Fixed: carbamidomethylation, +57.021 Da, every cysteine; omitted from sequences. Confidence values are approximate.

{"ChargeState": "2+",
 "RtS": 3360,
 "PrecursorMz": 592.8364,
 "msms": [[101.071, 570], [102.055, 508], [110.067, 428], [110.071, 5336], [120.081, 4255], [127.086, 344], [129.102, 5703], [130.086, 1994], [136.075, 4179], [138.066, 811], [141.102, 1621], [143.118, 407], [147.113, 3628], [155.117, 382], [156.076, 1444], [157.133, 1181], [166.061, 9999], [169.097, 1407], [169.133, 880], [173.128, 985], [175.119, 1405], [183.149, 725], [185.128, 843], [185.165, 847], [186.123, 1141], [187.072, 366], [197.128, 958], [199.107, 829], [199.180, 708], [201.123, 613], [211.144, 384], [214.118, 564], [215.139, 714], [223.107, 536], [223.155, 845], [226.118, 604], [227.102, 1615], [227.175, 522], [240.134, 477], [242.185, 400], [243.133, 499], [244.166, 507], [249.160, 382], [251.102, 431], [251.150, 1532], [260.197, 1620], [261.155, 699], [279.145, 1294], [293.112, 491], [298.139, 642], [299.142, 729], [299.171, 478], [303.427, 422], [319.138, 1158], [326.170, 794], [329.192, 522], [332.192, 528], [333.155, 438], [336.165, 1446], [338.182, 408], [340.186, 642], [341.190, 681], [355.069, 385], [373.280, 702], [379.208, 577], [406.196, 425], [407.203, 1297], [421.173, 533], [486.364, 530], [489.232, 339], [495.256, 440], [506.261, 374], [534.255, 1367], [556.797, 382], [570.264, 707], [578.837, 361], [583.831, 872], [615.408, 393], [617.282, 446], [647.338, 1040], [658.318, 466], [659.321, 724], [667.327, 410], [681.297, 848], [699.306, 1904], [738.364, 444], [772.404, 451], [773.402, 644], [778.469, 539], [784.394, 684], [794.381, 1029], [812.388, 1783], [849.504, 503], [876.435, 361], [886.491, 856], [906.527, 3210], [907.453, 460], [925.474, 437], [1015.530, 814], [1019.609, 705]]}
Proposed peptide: (fo)-HLGAYELLLK
Match probability: 90%
Mods: formylation on the N-terminus
Chemical formula: C56H89N13O15
Calculated monoisotopic mass: 1183.6601 Da
Error: -1.6 ppm
Bonds covered: 9 of 9
Protein: Inter-alpha-trypsin inhibitor heavy chain H4 (ITIH4, Q3T052)
Protein positions: 154-163
Neutral mass: 1183.658 Da
Order not shown by the fragments: none
Marked peaks: immonium E (102.055) | immonium H (110.071) | y1-H2O (129.102) | y1-NH3 (130.086) | immonium Y (136.075) | a1 (138.066) | y1 (147.113) | b1 (166.061) | int LL-CO (199.180) | int EL-CO (215.139) | int LL (227.175) | y2-H2O (242.185) | int EL (243.133) | a2 (251.150) | y2 (260.197) | b2 (279.145) | int YE (293.112) | b3 (336.165) | y3 (373.280) | a4 (379.208) | int YEL (406.196) | b4 (407.203) | int GAYE (421.173) | y4 (486.364) | b5 (570.264) | precursor-H2O++ (583.831) | y5 (615.408) | b6-H2O (681.297) | b6 (699.306) | y6 (778.469) | a7 (784.394) | b7-H2O (794.381) | b7 (812.388) | y7 (849.504) | y8 (906.527) | b8-H2O (907.453) | b8 (925.474) | y9 (1019.609)

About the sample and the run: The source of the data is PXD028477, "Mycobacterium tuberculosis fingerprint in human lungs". Species listed for the study: Homo sapiens and Mycobacterium tuberculosis H37Rv. The protease used was trypsin. These spectra were measured on Q Exactive HF-X.